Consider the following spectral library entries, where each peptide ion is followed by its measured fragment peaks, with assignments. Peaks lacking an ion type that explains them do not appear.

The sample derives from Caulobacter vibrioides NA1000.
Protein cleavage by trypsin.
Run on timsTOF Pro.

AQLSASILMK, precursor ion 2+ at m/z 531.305
973.541 <22%> = y9-NH3
862.505 <85%> = y8
766.444 <7%> = b8-H2O
749.421 <100%> = y7
662.386 <33%> = y6
591.356 <16%> = y5
522.795 <5%> = precursor-NH3 2+
487.284 <6%> = y9-H2O 2+ isotope
486.780 <5%> = y9-H2O 2+
391.242 <13%> = y3
385.245 <6%> = internal-ASIL
375.217 <5%> = y7 2+
313.188 <7%> = b3
278.152 <6%> = y2
272.159 <5%> = internal-LSA
Confidence: 99%

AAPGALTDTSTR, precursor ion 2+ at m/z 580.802
1018.519 <100%> = y10
1000.509 <5%> = y10-H2O
921.467 <17%> = y9
864.446 <10%> = y8
793.402 <16%> = y7
680.325 <26%> = y6
572.295 <1%> = precursor-NH3 2+
555.282 <1%> = internal-PGALTD
545.279 <3%> = y11 2+
464.247 <9%> = y4
368.194 <1%> = b5
363.205 <1%> = y3
346.173 <1%> = y3-NH3
339.205 <2%> = internal-PGAL
226.118 <6%> = internal-APG
Confidence: 99%